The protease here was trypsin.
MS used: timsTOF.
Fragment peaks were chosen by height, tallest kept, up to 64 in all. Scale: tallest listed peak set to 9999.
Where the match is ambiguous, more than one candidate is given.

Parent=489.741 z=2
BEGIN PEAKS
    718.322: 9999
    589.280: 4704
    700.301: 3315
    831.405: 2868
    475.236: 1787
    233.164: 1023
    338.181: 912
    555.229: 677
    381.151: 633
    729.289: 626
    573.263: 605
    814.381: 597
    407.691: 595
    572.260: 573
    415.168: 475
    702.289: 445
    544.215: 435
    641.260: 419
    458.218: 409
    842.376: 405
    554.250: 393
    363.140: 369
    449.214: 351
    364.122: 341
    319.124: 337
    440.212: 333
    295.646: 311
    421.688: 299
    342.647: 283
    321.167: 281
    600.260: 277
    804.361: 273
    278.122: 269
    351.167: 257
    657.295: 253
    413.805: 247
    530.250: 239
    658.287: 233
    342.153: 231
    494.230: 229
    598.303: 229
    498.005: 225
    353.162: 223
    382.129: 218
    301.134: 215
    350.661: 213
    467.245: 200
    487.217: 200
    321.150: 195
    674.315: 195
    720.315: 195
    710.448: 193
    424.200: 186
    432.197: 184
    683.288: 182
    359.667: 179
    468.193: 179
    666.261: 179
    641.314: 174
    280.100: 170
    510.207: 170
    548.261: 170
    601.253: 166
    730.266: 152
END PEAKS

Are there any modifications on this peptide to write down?
None to report.

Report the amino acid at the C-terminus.
Arginine (R)

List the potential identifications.
FLENHYR
Posterior probability: 99%

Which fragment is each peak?
233.164 [a(2)], 321.150 [b(5)++], 338.181 [y(2)], 350.661 [y(5)-H2O++], 359.667 [y(5)++], 363.140 [internal ENH-H2O], 381.151 [internal ENH], 407.691 [y(6)-NH3++], 415.168 [internal NHY], 458.218 [y(3)-NH3], 475.236 [y(3)], 487.217 [b(4)-NH3], 494.230 [internal LENH], 544.215 [internal ENHY], 572.260 [y(4)-NH3], 589.280 [y(4)], 700.301 [y(5)-H2O], 718.322 [y(5)], 804.361 [b(6)], 814.381 [y(6)-NH3], 831.405 [y(6)]

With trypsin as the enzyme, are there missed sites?
Missed cleavages: none.

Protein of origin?
Complement C3 (C3, Q2UVX4), residues 1174 to 1180 (shared; other genes: 1).

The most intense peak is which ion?
Peak at m/z 718.322, assigned y(5): the last 5 residues (ENHYR), charge 1+.

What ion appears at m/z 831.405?
The ion y(6) gives the peak at m/z 831.405; it corresponds to the last 6 residues (LENHYR), charge 1+.